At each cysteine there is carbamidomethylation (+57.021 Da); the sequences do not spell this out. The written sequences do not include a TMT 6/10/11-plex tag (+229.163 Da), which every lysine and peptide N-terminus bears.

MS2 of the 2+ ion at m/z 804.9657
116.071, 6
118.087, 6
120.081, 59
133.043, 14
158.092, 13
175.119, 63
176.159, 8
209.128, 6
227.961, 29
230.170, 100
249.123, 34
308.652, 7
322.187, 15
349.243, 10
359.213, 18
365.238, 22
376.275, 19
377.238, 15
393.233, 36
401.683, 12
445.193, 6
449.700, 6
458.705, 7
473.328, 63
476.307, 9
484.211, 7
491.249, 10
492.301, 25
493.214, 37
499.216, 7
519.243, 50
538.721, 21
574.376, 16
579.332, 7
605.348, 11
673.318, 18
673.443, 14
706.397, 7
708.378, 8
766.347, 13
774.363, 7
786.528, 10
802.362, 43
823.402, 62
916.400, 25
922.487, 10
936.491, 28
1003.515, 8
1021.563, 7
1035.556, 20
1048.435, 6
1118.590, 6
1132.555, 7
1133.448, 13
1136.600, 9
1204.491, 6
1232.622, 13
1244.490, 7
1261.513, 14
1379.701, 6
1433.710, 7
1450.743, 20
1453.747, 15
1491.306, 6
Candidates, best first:
  YVSEDIVTPK [99%]
Modifications: only the fixed ones
Formula: C68[13C]8H123N13[15N]2O22
Theoretical neutral mass: 1607.9176 Da
Mass error: -0.5 ppm
Share of listed intensity explained: 38%
Interpreted peaks:
* 376.275 = y1
* 473.328 = y2
* 574.376 = y3
* 673.443 = y4
* 786.528 = y5
* 393.233 = b1
* 492.301 = b2
* 579.332 = b3
* 708.378 = b4
* 823.402 = b5
* 936.491 = b6
* 1035.556 = b7
* 1136.600 = b8
* 1118.590 = b8-H2O
* 365.238 = a1
* 445.193 = int SEDI
* 230.170 = tag ion

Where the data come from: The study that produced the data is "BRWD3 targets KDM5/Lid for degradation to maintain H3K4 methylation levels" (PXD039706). Sample origin: Drosophila melanogaster. Experimental condition: material: embryos; time: 18-24 h after egg laying; extract: anti-HA immunoprecipitation; mixed conditions: BRWD3-HA IP and Oregon-R control IP, 3 replicates each. Digestion enzyme: trypsin. The instrument in this experiment was Orbitrap Fusion; ions were fragmented by HCD.